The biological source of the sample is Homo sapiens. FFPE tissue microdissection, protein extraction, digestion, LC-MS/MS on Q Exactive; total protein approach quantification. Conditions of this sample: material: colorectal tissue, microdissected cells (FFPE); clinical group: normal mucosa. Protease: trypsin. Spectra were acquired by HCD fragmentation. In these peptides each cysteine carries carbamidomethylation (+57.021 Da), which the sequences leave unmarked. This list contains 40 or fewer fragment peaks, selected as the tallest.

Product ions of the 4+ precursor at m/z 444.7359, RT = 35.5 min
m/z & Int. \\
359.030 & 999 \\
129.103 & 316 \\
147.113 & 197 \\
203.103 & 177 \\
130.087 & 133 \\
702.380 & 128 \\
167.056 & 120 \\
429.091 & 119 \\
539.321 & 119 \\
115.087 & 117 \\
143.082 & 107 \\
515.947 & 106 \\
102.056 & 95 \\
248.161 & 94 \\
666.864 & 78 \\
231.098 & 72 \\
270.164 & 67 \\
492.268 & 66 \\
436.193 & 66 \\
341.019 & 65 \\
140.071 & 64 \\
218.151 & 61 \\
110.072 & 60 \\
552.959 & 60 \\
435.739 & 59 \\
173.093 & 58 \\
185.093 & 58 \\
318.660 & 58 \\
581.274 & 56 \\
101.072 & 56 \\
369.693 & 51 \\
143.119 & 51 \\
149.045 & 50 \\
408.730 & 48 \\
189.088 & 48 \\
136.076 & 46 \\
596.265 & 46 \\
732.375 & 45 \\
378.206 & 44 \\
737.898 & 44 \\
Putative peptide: TEAAATTRKPESN(+0.98)AVTK
Match confidence: fairly high, 90%
Alternatives: none
Modifications: deamidation on N13; Molecular formula: C73H126N22O29; Calculated monoisotopic mass: 1774.9061 Da; Intensity explained: 35%; Organism: Homo sapiens; Neutral mass: 1774.914 Da; Stretches of unproven order: T1-E2, T6-V15
Ion assignments: 102.056 = immonium E, 129.103 = y1-H2O, 130.087 = y1-NH3, 147.113 = y1, 203.103 = a2, 231.098 = b2, 248.161 = y2, 492.268 = y14^3, 515.947 = y15^3, 666.864 = y12^2, 702.380 = y13^2, 737.898 = y14^2